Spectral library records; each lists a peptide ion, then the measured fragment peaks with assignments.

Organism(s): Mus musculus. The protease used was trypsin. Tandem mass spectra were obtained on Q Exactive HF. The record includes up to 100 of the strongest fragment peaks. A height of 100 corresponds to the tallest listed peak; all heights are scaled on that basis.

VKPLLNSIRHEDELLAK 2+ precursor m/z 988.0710
mass=101.071;height=2
mass=129.102;height=87 y1-H2O
mass=130.086;height=6 y1-NH3
mass=147.112;height=15 y1
mass=175.119;height=3
mass=183.148;height=11
mass=200.138;height=4 y2-H2O
mass=209.744;height=5
mass=211.143;height=13 b2-NH3
mass=218.149;height=28 y2
mass=228.170;height=10 b2
mass=254.148;height=7
mass=279.208;height=3
mass=300.131;height=2
mass=324.227;height=8 internal PLL
mass=331.233;height=23 y3
mass=339.240;height=2 internal KPL
mass=367.233;height=10
mass=438.271;height=3 internal PLLN
mass=444.316;height=13 y4
mass=452.321;height=4 internal KPLL
mass=480.319;height=6
mass=525.302;height=2 internal PLLNS
mass=534.363;height=3 b5-NH3
mass=555.352;height=3 y5-H2O
mass=573.358;height=22 y5
mass=588.310;height=9
mass=638.832;height=4
mass=652.830;height=39
mass=686.871;height=2
mass=688.388;height=6 y6
mass=695.375;height=13
mass=700.371;height=2
mass=700.861;height=5
mass=701.892;height=7 b12²⁺
mass=709.372;height=54
mass=744.899;height=2
mass=751.916;height=6
mass=752.418;height=8
mass=757.407;height=2 b13-H2O²⁺
mass=757.898;height=4 b13-NH3²⁺
mass=765.913;height=28
mass=766.413;height=44 b13²⁺
mass=769.416;height=2 y13²⁺
mass=773.423;height=3
mass=787.417;height=4
mass=794.489;height=3
mass=800.449;height=3
mass=801.433;height=18
mass=808.958;height=13
mass=810.439;height=5
mass=814.450;height=4
mass=817.434;height=3 y7
mass=822.953;height=36 b14²⁺
mass=829.956;height=4
mass=830.468;height=3
mass=843.965;height=3
mass=857.486;height=2
mass=865.489;height=15 y15-H2O²⁺
mass=865.983;height=21 y15-H2O²⁺ 13C
mass=870.494;height=2 b15-H2O²⁺
mass=870.979;height=4 b15-NH3²⁺
mass=874.485;height=100 y15²⁺
mass=879.493;height=31 b15²⁺
mass=906.499;height=3 b16-NH3²⁺
mass=915.016;height=21 b16²⁺
mass=924.020;height=6
mass=938.534;height=9 y16²⁺
mass=954.489;height=6 y8
mass=970.433;height=3
mass=971.505;height=3
mass=979.067;height=8 p-H2O²⁺
mass=979.559;height=17 p-NH3²⁺
mass=1021.648;height=5 b9
mass=1039.492;height=3
mass=1094.539;height=3
mass=1110.581;height=4 y9
mass=1175.614;height=9
mass=1207.608;height=2
mass=1223.669;height=3 y10
mass=1287.739;height=4 b11
mass=1304.655;height=4
mass=1310.710;height=5 y11
mass=1402.775;height=13 b12
mass=1407.725;height=2 y12-NH3
mass=1417.743;height=6
mass=1424.743;height=11 y12
mass=1530.819;height=6
mass=1531.826;height=10 b13
mass=1533.853;height=2
mass=1537.831;height=5 y13
mass=1601.867;height=4
mass=1644.911;height=4 b14
mass=1645.911;height=4 b14 13C
mass=1650.916;height=3 y14
mass=1730.978;height=3
mass=1747.956;height=11 y15
mass=1749.944;height=4
mass=1757.983;height=3 b15
mass=1758.991;height=3 b15 13C
P(correct): 99%